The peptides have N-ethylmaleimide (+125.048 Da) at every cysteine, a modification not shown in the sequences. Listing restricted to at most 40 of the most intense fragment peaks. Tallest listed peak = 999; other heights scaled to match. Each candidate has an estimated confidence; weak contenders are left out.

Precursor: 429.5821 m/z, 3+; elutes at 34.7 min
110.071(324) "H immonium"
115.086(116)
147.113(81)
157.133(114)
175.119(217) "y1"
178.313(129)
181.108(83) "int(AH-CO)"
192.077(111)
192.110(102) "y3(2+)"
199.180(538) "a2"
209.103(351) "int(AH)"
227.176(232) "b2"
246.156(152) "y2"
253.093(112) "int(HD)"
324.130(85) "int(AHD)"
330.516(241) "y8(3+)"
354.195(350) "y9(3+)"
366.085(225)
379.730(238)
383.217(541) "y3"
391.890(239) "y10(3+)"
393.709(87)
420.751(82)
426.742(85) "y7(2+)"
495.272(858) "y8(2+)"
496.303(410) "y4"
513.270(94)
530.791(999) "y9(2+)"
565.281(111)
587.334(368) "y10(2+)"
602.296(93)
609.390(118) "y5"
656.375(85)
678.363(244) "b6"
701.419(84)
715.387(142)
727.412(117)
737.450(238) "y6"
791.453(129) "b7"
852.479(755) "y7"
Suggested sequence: LLAHDQLLHAR [0.65]; alternatively LIAHDQLLHAR [0.35]
Leucine and isoleucine cannot be told apart here.
Precursor neutral mass: 1285.724 Da

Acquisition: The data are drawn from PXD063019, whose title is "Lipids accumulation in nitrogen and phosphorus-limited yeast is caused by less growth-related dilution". The study's record names Yarrowia lipolytica and Rhodotorula toruloides. Sample details: strain: IFO0880; material: cells; method: label-free data-dependent acquisition, Orbitrap Fusion Lumos. Digestion: trypsin. Precursors were fragmented using HCD.